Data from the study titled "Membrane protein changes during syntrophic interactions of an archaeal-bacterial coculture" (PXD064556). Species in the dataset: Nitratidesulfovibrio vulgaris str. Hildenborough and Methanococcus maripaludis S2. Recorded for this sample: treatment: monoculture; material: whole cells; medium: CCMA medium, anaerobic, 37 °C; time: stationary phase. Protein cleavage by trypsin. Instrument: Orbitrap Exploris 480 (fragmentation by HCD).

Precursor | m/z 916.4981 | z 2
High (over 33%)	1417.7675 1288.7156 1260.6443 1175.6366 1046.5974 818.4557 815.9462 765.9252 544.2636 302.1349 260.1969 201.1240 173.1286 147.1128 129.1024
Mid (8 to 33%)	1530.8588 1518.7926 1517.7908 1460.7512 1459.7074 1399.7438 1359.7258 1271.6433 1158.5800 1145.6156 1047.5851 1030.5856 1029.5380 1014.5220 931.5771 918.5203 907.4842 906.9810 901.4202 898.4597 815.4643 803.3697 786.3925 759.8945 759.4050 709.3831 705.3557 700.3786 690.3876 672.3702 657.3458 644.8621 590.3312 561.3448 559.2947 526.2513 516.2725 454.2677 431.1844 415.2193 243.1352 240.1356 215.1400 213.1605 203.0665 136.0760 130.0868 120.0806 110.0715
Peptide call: SDVLELEDLKEGMILK - moderate, 75%; alternatively SDVLEIEDLKEGMILK - very low, 25%
I/L variants: identical fragment masses.
Assigned peaks for the first candidate: [(129.1024, "y1-H2O"), (130.0868, "y1-NH3"), (147.1128, "y1"), (203.0665, "b2"), (213.1605, "int VL"), (215.1400, "int LE-CO"), (243.1352, "int LE"), (260.1969, "y2"), (302.1349, "b3"), (415.2193, "b4"), (526.2513, "b5-H2O"), (544.2636, "b5"), (561.3448, "y5"), (644.8621, "y11^2"), (657.3458, "b6"), (672.3702, "y6-H2O"), (690.3876, "y6"), (700.3786, "y12-H2O^2"), (709.3831, "y12^2"), (765.9252, "y13^2"), (786.3925, "b7"), (815.4643, "y14^2"), (901.4202, "b8"), (907.4842, "precursor-H2O^2"), (931.5771, "y8"), (1046.5974, "y9"), (1175.6366, "y10"), (1271.6433, "b11"), (1288.7156, "y11"), (1399.7438, "y12-H2O"), (1417.7675, "y12"), (1459.7074, "b13"), (1530.8588, "y13")]